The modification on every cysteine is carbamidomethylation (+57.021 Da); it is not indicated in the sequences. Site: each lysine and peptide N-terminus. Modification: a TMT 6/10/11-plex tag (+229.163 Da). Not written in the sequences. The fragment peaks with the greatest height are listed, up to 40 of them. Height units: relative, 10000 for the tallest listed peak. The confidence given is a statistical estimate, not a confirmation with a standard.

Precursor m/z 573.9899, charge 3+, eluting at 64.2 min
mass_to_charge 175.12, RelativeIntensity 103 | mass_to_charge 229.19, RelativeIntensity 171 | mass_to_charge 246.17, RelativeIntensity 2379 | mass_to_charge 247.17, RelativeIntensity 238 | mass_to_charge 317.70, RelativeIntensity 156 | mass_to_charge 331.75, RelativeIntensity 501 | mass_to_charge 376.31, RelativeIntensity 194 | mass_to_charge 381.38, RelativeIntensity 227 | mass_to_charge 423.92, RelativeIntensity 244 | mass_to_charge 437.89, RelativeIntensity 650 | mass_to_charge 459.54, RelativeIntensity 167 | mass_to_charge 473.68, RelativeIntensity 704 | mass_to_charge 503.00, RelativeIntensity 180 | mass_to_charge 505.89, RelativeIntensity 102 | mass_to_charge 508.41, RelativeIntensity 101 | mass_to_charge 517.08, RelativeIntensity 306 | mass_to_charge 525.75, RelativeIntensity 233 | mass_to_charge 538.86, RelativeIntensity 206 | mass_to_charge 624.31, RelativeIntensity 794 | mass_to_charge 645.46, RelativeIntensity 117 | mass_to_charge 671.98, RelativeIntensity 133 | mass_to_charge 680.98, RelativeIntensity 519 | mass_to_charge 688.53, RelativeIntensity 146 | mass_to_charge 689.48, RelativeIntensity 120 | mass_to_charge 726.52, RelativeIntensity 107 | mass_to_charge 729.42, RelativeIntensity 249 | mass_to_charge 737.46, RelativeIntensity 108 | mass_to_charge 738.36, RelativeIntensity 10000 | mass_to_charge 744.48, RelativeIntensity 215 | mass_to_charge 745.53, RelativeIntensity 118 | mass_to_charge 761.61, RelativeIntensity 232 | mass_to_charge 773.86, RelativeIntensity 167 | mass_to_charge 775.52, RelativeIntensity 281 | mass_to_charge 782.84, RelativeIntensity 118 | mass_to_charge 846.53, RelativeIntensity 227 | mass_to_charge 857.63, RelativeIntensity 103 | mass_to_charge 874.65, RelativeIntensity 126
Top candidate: RFEVLASDVLDAR - 0.99
Modified residues: only the fixed ones | Elemental formula: C73[13C]4H127N20[15N]O23 | Calculated mass: 1718.9518 Da | Precursor mass error: -2.3 ppm | Explained intensity: 81% | Backbone bonds with an ion: 7 of 12 | Protein: Histone-lysine N-methyltransferase, H3 lysine-79 specific (PCAL00307_LOCUS20471, A0A7S4ED92) | Position in protein: 179-191 | Organism: Pelagomonas calceolata | Measured neutral mass: 1718.948 Da
Ions assigned: 246.17 y2, 775.52 y7, 846.53 y8, 423.92 y8²⁺, 331.75 b3²⁺, 761.61 b4, 381.38 b4²⁺, 437.89 b5²⁺, 473.68 b6²⁺, 517.08 b7²⁺, 624.31 b9²⁺, 738.36 b11²⁺, 744.48 b4-NH3, 745.53 b4-NH3+i

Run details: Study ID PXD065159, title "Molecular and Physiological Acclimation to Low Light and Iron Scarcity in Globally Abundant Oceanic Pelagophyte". Organism: Pelagomonas calceolata. Sample details: strain: CCMP1756; material: cells; medium: Aquil synthetic seawater; mixed conditions: iron replete, deplete and resupply at high and low light, day and night, plus pooled reference; fraction: 10. The peptides result from digestion with trypsin. The peptide ions were fragmented by CID; the mass spectrometer was LTQ Orbitrap Velos. Fragment masses are of low resolution, good to about 0.5 m/z.